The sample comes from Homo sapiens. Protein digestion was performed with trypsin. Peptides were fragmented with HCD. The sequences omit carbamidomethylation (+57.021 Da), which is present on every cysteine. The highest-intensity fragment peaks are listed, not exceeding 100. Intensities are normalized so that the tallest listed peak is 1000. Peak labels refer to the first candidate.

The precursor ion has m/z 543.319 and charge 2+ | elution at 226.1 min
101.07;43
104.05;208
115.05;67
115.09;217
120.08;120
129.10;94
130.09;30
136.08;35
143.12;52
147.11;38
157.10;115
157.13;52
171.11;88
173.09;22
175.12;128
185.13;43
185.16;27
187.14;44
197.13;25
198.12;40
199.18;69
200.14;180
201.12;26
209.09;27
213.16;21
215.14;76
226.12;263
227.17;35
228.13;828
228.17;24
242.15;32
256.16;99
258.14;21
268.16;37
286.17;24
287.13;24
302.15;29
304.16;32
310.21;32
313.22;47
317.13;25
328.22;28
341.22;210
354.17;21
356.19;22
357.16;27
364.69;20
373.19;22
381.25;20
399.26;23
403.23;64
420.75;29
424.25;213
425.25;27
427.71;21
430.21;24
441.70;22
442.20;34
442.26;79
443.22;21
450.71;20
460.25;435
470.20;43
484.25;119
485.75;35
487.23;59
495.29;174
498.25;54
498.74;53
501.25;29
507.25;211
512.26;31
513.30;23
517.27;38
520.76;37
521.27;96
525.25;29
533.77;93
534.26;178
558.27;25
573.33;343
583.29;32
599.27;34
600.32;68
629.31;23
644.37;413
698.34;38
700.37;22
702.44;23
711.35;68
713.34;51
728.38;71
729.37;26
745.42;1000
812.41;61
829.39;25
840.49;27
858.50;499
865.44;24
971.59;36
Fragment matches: y1 +R = 175.12, y2 +E = 304.16, y3 +V = 403.23, y4 +G = 460.25, y5 +L = 573.33, y6 +A = 644.37, y7 +T = 745.42, y8 +I = 858.50, y9 +I = 971.59, b1 +[Carbamyl]-A = 115.05, b2 +I = 228.13, b3 +I = 341.22, b4 +T = 442.26, b5 +A = 513.30, y2-NH3 = 287.13, y4-NH3 = 443.22, y8-H2O = 840.49, y8-H2O^2 = 420.75, b4-H2O = 424.25, b5-H2O = 495.29, a2 = 200.14, a3 = 313.22, int GV-CO = 129.10, int LG-CO = 143.12, int GV = 157.10, int AL-CO = 157.13, int LG = 171.11, int TA = 173.09, int AL = 185.13, int IT-CO = 187.14, int IT-H2O = 197.13, int II-CO = 199.18, int IT = 215.14, int II = 227.17, int ALG = 242.15, int ITA-H2O = 268.16, int ITA = 286.17, int IIT-H2O = 310.21, int IIT = 328.22, int IITA = 399.26
Top candidate: [Carbamyl]-AIITALGVER - 99%
Mods: carbamylation on the N-terminus; Backbone bonds with an ion: 9 of 9; From protein: Stalled ribosome sensor GCN1 (GCN1, Q92616); Species: Homo sapiens; Measured neutral mass: 1084.623 Da